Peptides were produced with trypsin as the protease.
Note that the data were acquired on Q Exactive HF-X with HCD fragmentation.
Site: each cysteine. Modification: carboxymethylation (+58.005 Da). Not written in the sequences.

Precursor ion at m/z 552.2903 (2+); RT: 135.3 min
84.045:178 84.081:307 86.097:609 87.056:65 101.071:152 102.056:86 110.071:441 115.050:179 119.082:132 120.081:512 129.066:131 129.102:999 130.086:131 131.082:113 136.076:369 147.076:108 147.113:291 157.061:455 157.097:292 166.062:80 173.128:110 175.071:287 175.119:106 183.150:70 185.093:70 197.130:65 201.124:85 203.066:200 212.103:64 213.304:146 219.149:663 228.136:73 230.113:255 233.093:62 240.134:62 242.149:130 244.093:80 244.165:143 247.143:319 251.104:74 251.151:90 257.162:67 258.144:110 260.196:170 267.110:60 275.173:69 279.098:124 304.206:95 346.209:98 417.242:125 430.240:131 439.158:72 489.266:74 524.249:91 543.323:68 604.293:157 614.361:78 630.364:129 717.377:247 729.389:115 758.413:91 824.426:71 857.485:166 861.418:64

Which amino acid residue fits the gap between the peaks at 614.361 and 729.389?
The difference is 115.028, which corresponds to aspartate (D), residue mass 115.027.

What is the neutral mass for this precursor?
The expression (m/z − 1.00728) × 2 evaluates to 1102.566 Da.

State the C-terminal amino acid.
It is arginine (R).

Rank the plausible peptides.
{"SSSLDALGPTR": "95%"}

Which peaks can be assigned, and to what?
immonium L/I 86.10, a2 147.08, b2-H2O 157.06, b2 175.07, y1 175.12, b3-H2O 244.09, y4 430.24, y5 543.32, y6 614.36, y7 729.39
Apparently also in the isolation window: FVVQNVAAQK/2 at m/z 552.32, with y1 147.11, b2 247.14, y2 275.17, b3 346.21, y4 417.24, y7 758.41, y8 857.49